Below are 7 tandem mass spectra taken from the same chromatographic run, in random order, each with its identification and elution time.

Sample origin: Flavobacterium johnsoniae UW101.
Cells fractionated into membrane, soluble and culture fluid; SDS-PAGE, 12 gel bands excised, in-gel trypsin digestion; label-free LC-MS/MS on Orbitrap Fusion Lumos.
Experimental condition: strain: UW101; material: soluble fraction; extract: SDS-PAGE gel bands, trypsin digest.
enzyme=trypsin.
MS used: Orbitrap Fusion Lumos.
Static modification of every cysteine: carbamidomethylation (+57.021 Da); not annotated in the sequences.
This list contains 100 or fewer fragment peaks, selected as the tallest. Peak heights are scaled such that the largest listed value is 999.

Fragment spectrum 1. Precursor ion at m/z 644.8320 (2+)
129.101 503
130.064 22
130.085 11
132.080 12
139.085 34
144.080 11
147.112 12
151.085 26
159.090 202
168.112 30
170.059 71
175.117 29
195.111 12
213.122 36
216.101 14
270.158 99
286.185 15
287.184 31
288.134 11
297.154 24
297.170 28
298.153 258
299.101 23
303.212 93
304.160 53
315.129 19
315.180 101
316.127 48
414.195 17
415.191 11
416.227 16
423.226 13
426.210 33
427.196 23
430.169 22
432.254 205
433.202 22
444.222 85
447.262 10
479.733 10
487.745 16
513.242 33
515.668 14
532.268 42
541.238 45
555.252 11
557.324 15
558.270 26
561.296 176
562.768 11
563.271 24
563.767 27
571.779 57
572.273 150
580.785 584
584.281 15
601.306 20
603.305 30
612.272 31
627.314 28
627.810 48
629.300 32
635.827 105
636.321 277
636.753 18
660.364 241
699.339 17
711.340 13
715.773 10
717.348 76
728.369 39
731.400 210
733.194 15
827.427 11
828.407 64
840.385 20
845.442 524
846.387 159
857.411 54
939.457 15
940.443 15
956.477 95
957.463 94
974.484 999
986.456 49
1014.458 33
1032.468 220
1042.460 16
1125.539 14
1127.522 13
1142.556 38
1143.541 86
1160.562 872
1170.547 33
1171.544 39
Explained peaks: y1 +K = 147.11; y2 +R = 303.21; y3 +E = 432.25; y4 +E = 561.30; y5 +V = 660.36; y6 +A = 731.40; y7 +N = 845.44; y7^2 = 423.23; y8 +E = 974.48; y8^2 = 487.75; y9 +W = 1160.56; y9^2 = 580.79; b2 +KW = 315.18; b3 +E = 444.22; b4 +N = 558.27; b5 +A = 629.30; b6 +V = 728.37; b7 +E = 857.41; b8 +E = 986.46; b9 +R = 1142.56; b9^2 = 571.78; y1-H2O = 129.10; y1-NH3 = 130.09; y2-NH3 = 286.19; y7-H2O = 827.43; y8-H2O = 956.48; y8-NH3 = 957.46; y9-NH3 = 1143.54; y9-NH3^2 = 572.27; b2-H2O = 297.17; b2-NH3 = 298.15; b3-H2O = 426.21; b3-NH3 = 427.20; b4-NH3 = 541.24; b5-NH3 = 612.27; b6-NH3 = 711.34; b7-NH3 = 840.39; b9-NH3^2 = 563.27; a2 = 287.18; a3 = 416.23; a5 = 601.31; precursor-H2O^2 = 635.83; precursor-NH3^2 = 636.32; internal-WE-CO = 288.13; internal-ENA = 315.13; internal-WE = 316.13; internal-ENAV = 414.20; internal-EER = 415.19; internal-WEN = 430.17; Imm-W = 159.09
Possible peptides:
#1 KWENAVEERK	0.99
RT: 19.9 min

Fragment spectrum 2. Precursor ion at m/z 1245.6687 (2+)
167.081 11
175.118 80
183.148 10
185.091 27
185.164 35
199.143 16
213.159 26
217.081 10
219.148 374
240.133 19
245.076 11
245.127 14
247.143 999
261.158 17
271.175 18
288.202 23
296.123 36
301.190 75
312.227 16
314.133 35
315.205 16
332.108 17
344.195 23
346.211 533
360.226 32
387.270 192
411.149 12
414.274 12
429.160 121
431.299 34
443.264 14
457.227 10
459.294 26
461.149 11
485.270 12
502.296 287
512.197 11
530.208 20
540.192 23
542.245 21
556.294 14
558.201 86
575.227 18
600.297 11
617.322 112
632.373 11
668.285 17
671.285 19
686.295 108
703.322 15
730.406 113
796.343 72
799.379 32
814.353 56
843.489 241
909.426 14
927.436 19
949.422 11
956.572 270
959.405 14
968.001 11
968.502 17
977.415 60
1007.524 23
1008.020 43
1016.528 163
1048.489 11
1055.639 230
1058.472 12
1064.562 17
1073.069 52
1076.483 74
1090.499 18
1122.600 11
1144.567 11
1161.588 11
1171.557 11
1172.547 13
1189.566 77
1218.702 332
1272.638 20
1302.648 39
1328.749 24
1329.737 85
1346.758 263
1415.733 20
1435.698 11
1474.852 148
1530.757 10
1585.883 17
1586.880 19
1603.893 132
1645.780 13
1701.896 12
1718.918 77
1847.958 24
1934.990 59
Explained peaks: y1 +R = 175.12; y2 +I = 288.20; y3 +V = 387.27; y4 +D = 502.30; y5 +D = 617.32; y6 +I = 730.41; y7 +L = 843.49; y8 +I = 956.57; y9 +V = 1055.64; y10 +Y = 1218.70; y11 +Q = 1346.76; y12 +K = 1474.85; y13 +E = 1603.89; y14 +D = 1718.92; y15 +E = 1847.96; y16 +S = 1934.99; y16^2 = 968.00; y17^2 +P = 1016.53; y18^2 +L = 1073.07; y19^2 +V = 1122.60; b2 +FV = 247.14; b3 +V = 346.21; b4 +L = 459.29; b11 = 1272.64; b12 +Y = 1435.70; y2-NH3 = 271.18; y4-NH3 = 485.27; y5-NH3 = 600.30; y11-H2O = 1328.75; y11-NH3 = 1329.74; y13-H2O = 1585.88; y13-NH3 = 1586.88; y14-NH3 = 1701.90; y17-H2O^2 = 1007.52; y17-NH3^2 = 1008.02; y18-NH3^2 = 1064.56; a2 = 219.15; a4 = 431.30; internal-PS-H2O = 167.08; internal-PS = 185.09; internal-VL-CO = 185.16; internal-VV = 199.14; internal-VL = 213.16; internal-SE = 217.08; internal-ED = 245.08; internal-PSE-H2O = 296.12; internal-VVL = 312.23; internal-PSE = 314.13; internal-SED = 332.11; internal-PSED = 429.16; internal-LIDD = 457.23; internal-SEDE = 461.15; internal-PSEDE = 558.20; internal-PSEDEK = 686.30; y16^2+i = 968.50
Possible peptides:
#1 FVVLPSEDEKQYVILIDDVIR	0.99
RT: 45.8 min

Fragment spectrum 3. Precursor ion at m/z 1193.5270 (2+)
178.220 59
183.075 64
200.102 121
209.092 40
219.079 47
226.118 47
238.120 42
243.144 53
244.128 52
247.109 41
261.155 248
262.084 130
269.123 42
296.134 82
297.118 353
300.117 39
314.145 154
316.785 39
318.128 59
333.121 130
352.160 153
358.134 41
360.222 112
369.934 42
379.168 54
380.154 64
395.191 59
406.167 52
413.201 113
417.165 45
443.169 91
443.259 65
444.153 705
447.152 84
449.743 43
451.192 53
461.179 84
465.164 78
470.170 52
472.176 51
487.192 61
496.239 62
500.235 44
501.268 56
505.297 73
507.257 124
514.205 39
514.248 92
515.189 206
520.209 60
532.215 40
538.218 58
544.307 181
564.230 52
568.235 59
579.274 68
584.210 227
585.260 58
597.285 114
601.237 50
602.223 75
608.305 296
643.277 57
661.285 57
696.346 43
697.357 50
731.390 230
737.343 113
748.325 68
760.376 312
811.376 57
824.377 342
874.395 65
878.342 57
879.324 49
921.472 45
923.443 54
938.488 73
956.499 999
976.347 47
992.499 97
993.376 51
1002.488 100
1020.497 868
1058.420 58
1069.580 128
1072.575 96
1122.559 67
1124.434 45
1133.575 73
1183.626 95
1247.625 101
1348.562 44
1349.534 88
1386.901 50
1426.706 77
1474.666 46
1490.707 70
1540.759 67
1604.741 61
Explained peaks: y2 +NK = 261.16; y3 +V = 360.22; y4 +M[Oxidation] = 507.26; y5 +T = 608.31; y6 +E = 737.34; y7 +S = 824.38; y8 +V = 923.44; y9 +P = 1020.50; y10 +L = 1133.58; y11 +N = 1247.63; y13 +NE = 1490.71; y14 +N = 1604.74; b2 +QA = 200.10; b3 +N = 314.15; b4 +M[Oxidation] = 461.18; b5 +A = 532.22; y2-H2O = 243.14; y2-NH3 = 244.13; y4-CH4SO = 443.26; y5-CH4SO = 544.31; y7-CH4SO = 760.38; y9-CH4SO = 956.50; y9-H2O = 1002.49; y10-CH4SO = 1069.58; y11-CH4SO = 1183.63; y13-CH4SO = 1426.71; y14-CH4SO = 1540.76; b2-NH3 = 183.08; b3-H2O = 296.13; b3-NH3 = 297.12; b4-H2O = 443.17; b4-NH3 = 444.15; b5-H2O = 514.21; b5-NH3 = 515.19; b6-H2O = 601.24; b6-NH3 = 602.22; b8-H2O = 878.34; b8-NH3 = 879.32; b9-NH3 = 993.38; b12-H2O = 1348.56; b12-NH3 = 1349.53; internal-M[Oxidation]A = 219.08; internal-M[Oxidation]V = 247.11; internal-NM[Oxidation] = 262.08; internal-SET-H2O = 300.12; internal-SET = 318.13; internal-ANM[Oxidation] = 333.12; internal-NNE = 358.13; internal-PVSE = 413.20; internal-SETM[Oxidation] = 465.16; internal-NNEN = 472.18; internal-PVSET = 514.25; internal-PVSETM[Oxidation] = 661.29
Possible peptides:
#1 QANM[Oxidation]ASYNNENLPVSETM[Oxidation]VNK	0.99
RT: 28.1 min

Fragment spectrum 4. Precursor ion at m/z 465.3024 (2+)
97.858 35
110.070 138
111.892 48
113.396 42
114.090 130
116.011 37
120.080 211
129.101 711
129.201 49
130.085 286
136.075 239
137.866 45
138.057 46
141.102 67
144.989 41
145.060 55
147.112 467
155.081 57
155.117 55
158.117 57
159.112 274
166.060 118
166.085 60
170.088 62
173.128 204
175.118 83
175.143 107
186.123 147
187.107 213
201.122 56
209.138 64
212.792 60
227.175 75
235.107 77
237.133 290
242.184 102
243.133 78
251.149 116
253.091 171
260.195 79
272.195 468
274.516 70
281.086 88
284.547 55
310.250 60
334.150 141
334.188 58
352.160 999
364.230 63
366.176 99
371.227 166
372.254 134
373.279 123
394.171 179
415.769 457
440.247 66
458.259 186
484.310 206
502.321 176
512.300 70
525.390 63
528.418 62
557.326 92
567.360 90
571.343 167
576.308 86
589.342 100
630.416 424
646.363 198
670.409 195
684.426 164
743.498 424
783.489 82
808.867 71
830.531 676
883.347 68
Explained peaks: y1 +K = 147.11; y2 +L = 260.20; y3 +L = 373.28; y4 +E = 502.32; y5 +K = 630.42; y6 +L = 743.50; y6^2 = 372.25; y7 +S = 830.53; y7^2 = 415.77; b2 +VS = 187.11; b5 +LKE = 557.33; b6 +L = 670.41; b7 +L = 783.49; y1-H2O = 129.10; y1-NH3 = 130.09; y2-H2O = 242.18; y4-H2O = 484.31; a2 = 159.11; a3 = 272.20; internal-LKE = 371.23; internal-SLKE = 458.26
Possible peptides:
#1 VSLKELLK	0.99
RT: 30.1 min

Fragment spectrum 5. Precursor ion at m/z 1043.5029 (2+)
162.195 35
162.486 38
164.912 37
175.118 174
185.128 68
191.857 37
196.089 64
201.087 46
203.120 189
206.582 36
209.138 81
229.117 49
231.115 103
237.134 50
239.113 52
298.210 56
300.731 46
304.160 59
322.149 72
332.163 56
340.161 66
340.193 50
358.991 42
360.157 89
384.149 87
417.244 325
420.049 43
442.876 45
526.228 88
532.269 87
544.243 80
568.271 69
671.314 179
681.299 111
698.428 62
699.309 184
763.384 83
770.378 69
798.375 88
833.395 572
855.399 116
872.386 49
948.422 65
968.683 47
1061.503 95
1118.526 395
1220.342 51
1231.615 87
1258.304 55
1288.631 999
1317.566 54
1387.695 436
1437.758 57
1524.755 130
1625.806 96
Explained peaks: y1 +R = 175.12; y2 +E = 304.16; y3 +L = 417.24; y4 +D = 532.27; y7 +TAE = 833.40; y8 +D = 948.42; y9 +I = 1061.50; y10 +G = 1118.53; y11 +I = 1231.62; y12 +G = 1288.63; y13 +V = 1387.70; y14 +H = 1524.76; y15 +T = 1625.81; b2 +MV = 231.12; b3 +E = 360.16; b6 +TTH = 699.31; b7 +V = 798.38; b8 +G = 855.40; b5-H2O = 544.24; b6-H2O = 681.30; a2 = 203.12; a3 = 332.16; a6 = 671.31; a7 = 770.38; internal-AE = 201.09; internal-HV-CO = 209.14; internal-VE = 229.12; internal-HV = 237.13; internal-TH = 239.11; internal-TTH-H2O = 322.15; internal-TTH = 340.16
Possible peptides:
#1 MVETTHVGIGIDTAEDLER	0.99
RT: 33.3 min

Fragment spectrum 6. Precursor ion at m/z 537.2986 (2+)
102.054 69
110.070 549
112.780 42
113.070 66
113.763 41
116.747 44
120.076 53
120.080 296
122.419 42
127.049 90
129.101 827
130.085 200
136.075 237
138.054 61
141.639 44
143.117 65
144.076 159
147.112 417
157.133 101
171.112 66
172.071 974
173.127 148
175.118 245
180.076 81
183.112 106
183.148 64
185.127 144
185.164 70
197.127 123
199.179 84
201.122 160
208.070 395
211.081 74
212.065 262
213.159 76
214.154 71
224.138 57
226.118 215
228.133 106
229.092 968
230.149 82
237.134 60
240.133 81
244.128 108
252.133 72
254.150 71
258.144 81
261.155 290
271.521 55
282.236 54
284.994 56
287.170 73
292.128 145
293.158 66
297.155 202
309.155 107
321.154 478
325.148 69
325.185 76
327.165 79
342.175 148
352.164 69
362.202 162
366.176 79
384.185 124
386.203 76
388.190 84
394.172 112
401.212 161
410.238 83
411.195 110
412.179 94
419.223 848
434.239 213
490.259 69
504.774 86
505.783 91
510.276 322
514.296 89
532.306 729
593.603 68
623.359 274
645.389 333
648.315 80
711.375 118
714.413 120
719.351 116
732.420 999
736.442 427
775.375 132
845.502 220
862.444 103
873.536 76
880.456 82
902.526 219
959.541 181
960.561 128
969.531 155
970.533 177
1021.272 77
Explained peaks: y1 +K = 147.11; y2 +N = 261.16; y3 +T = 362.20; y4 +G = 419.22; y5 +I = 532.31; y6 +I = 645.39; y7 +S = 732.42; y8 +L = 845.50; y9 +G = 902.53; y10 +G = 959.54; b2 +NG = 172.07; b3 +G = 229.09; b4 +L = 342.18; y1-H2O = 129.10; y1-NH3 = 130.09; y2-NH3 = 244.13; y4-H2O = 401.21; y5-H2O = 514.30; y5-NH3^2 = 258.14; y7-H2O = 714.41; b3-H2O = 211.08; b3-NH3 = 212.07; b4-NH3 = 325.15; b5-H2O = 411.20; b5-NH3 = 412.18; a2 = 144.08; internal-GL-CO = 143.12; internal-GL = 171.11; internal-LS-CO = 173.13; internal-LS-H2O = 183.11; internal-LS = 201.12; internal-GGL = 228.13; internal-IGTN = 386.20
Possible peptides:
#1 NGGLSIIGTNK	0.99
RT: 28.7 min

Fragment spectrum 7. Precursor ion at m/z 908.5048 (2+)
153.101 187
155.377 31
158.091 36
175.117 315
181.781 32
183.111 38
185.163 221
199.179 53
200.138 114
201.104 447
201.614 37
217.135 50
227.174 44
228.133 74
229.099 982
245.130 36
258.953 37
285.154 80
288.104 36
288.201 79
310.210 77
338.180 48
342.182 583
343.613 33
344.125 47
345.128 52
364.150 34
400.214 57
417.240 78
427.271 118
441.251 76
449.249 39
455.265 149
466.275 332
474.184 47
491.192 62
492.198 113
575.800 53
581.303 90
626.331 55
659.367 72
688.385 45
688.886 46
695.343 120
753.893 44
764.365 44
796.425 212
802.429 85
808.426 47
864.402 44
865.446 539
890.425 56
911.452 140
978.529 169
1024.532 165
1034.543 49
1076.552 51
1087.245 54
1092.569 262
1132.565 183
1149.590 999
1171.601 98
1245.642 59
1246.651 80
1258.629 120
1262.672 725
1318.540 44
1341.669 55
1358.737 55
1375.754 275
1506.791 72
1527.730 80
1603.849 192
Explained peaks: y1 +R = 175.12; y2 +Y = 338.18; y3 +K = 466.28; y4 +D = 581.30; y5 +N = 695.34; y6 +L = 808.43; y7 +G = 865.45; y8 +I = 978.53; y9 +N = 1092.57; y10 +G = 1149.59; y11 +L = 1262.67; y12 +I = 1375.75; y12^2 = 688.39; y13 +M = 1506.79; y14 +P = 1603.85; y14^2 = 802.43; b3 +VIP = 310.21; b4 +M = 441.25; y1-NH3 = 158.09; y3-NH3 = 449.25; y10-NH3 = 1132.57; y11-NH3 = 1245.64; y12-NH3 = 1358.74; a2 = 185.16; internal-IL-CO = 199.18; internal-NI-CO = 200.14; internal-PM-CO = 201.10; internal-MI-CO = 217.14; internal-IL = 227.17; internal-NI = 228.13; internal-PM = 229.10; internal-MI = 245.13; internal-LGN = 285.15; internal-IPM = 342.18; internal-IPMI = 455.27; internal-PMILGN = 626.33; y12^2+i = 688.89; y11-NH3+i = 1246.65
Possible peptides:
#1 VIPMILGNIGLNDKYR	0.99
RT: 38.3 min